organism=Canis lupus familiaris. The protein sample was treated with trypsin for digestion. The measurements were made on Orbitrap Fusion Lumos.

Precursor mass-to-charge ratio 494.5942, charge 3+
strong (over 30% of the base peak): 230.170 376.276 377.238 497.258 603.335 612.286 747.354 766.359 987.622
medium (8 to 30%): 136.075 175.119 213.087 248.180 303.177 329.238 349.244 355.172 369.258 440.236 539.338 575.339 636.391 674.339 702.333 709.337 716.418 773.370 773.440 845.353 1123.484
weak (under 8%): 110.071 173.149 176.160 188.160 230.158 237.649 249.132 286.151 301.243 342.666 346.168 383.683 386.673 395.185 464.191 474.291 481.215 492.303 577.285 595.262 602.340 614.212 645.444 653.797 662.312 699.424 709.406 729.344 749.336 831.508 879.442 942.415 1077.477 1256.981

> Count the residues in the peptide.
Number of residues: 11.

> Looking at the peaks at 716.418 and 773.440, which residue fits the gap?
For a gap of 57.022, the match is glycine (G), with residue mass 57.021.

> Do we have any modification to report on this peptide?
Yes, a TMT 6/10/11-plex tag on the N-terminus.

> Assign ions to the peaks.
175.119 y1 +R, 303.177 y2 +Q, 440.236 y3 +H, 497.258 y4 +G, 249.132 y4²⁺, 612.286 y5 +D, 709.337 y6 +P, 355.172 y6²⁺, 766.359 y7 +G, 383.683 y7²⁺, 879.442 y8 +L, 377.238 b1 +(+229.16)-F, 474.291 b2 +P, 603.335 b3 +E, 716.418 b4 +L, 773.440 b5 +G, 286.151 y2-NH3, 595.262 y5-NH3, 346.168 y6-H2O²⁺, 749.336 y7-NH3, 349.244 a1, 575.339 a3, 213.087 internal PD, 110.071 immonium H, 230.170 intact tag

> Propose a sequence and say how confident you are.
  (+229.16)-FPELGPDGHQR (prob. 0.99)

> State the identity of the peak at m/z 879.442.
m/z 879.442 = y8; the last 8 residues (LGPDGHQR), charge 1+.

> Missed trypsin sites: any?
The peptide contains none.

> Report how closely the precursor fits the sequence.
theoretical_mz=494.5948; error=-1.2 ppm.

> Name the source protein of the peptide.
Scaffolding anchor of CK1 domain-containing protein (A0A8C0PJB9), residues 560 to 570; the same sequence is also encoded elsewhere (other genes: 1).